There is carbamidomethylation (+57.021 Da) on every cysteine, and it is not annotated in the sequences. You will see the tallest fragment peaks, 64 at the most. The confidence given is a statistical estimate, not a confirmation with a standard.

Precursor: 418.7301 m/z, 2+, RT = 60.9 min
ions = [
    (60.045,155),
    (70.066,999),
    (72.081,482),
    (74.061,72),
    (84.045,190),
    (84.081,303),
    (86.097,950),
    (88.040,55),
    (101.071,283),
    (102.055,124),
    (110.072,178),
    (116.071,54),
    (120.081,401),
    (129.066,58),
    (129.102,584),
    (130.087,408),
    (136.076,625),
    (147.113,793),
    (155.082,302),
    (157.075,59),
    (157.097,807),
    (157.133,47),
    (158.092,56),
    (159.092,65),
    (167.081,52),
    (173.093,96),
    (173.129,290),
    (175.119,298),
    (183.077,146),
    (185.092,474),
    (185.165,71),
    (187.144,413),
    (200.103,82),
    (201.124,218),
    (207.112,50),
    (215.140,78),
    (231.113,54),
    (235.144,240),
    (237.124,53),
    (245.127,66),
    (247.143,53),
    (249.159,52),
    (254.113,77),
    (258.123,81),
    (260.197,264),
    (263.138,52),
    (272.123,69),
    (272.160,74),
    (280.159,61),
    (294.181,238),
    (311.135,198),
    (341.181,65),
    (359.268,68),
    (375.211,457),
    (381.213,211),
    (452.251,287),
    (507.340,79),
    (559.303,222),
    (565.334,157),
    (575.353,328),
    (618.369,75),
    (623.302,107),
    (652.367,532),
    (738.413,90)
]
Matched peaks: 147.11 [y1 +K]; 294.18 [y2 +F]; 381.21 [y3 +S]; 452.25 [y4 +A]; 565.33 [y5 +L]; 652.37 [y6 +S]; 375.21 [y7++ +P]; 185.09 [b2 +SP]; 272.12 [b3 +S]; 129.10 [y1-H2O]; 130.09 [y1-NH3]; 167.08 [b2-H2O]; 254.11 [b3-H2O]; 60.05 [a1]; 157.10 [a2]; 173.13 [int(SL-CO)]; 201.12 [int(SL)]; 272.16 [int(SLA)]; 70.07 [immonium P]; 84.08 [immonium K-NH3]; 86.10 [immonium L/I]; 120.08 [immonium F]
Putative IDs: {"SPSLASFK": 0.99}
Mods: none | Molecular formula: C38H61N9O12 | Calculated mass: 835.4440 Da | Precursor mass error: +2.0 ppm | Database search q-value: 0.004 | Residues whose order the peaks leave open: none

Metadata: Species in the dataset: Caenorhabditis elegans and Homo sapiens. Proteolysis: trypsin. Acquisition: HCD on Q Exactive HF.